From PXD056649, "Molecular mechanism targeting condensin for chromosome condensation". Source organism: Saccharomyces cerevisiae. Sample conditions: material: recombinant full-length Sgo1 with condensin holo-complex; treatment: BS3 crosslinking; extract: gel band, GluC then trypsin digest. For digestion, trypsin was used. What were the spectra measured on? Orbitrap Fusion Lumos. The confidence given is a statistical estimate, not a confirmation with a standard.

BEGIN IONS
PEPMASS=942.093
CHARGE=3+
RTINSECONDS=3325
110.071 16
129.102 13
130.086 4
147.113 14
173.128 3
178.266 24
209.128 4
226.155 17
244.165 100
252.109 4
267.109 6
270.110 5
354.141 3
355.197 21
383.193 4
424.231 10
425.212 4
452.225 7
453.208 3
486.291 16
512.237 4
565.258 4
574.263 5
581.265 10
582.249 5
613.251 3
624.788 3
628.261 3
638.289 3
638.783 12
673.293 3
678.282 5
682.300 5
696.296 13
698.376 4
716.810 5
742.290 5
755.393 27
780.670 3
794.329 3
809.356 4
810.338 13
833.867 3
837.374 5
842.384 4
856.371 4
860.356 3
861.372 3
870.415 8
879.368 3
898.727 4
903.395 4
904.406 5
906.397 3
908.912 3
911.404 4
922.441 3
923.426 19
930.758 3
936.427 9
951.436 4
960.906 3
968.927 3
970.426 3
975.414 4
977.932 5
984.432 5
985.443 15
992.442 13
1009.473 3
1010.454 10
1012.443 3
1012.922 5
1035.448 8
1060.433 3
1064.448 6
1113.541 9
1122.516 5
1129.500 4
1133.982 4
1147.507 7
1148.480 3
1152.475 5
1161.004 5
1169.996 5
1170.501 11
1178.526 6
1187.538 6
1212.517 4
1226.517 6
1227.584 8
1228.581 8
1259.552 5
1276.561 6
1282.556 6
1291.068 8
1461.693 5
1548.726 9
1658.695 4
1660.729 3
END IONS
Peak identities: 147.113: y1 +K, 244.165: y2 +P, 486.291: y4 +LE, 698.376: y6 +PD, 755.393: y7 +G, 870.415: y8 +D, 985.443: y9 +D, 1113.541: y10 +K, 1227.584: y11 +N, 1461.693: y13 +SF, 1548.726: y14 +S, 951.436: y17^2+ +SHE, 1122.516: y20^2+ +N(deam)NL, 837.374: y22^3+ +HE, 904.406: y24^3+ +SN, 452.225: b4, 581.265: b5 +E, 696.296: b6 +N(deam), 810.338: b7 +N, 923.426: b8 +L, 1010.454: b9 +S, 1147.507: b10 +H, 574.263: b10^2+, 1276.561: b11 +E, 638.783: b11^2+, 682.300: b12^2+ +S, 856.371: b15^2+ +SFN, 977.932: b17^2+ +KD, 1035.448: b18^2+ +D, 1169.996: b21^2+ +GPD, 1226.517: b22^2+ +L, 1291.068: b23^2+ +E, 129.102: y1-H2O, 130.086: y1-NH3, 226.155: y2-H2O, 355.197: y3-H2O, 1660.729: y15-NH3, 1178.526: y21-NH3^2+, 678.282: b6-H2O, 906.397: b8-NH3, 453.208: b8-H2O^2+, 992.442: b9-H2O, 1129.500: b10-H2O, 565.258: b10-H2O^2+, 1259.552: b11-NH3, 673.293: b12-H2O^2+, 716.810: b13-H2O^2+, 911.404: b16-H2O^2+, 968.927: b17-H2O^2+, 1161.004: b21-H2O^2+, 1282.556: b23-NH3^2+, 173.128: a2, 424.231: a4, 936.427: prec-NH3^3+, 252.109: int. NH, 267.109: int. HE, 270.110: int. DGP, 354.141: int. SHE, 383.193: int. GPDL, 110.071: imm(H), 1170.501: b21^2+ M+1, 1228.581: y11 M+1
Match: LSNHEN(deam)NLSHESSFNKDDGPDLEPK
Posterior probability: 90%
PTMs: deamidation on N6
Calculated mass: 2823.2584 Da
Matched intensity: 78%
Backbone bonds with an ion: 21 of 24
Order not shown by the fragments: S2-N3, S13-F14, P20-D21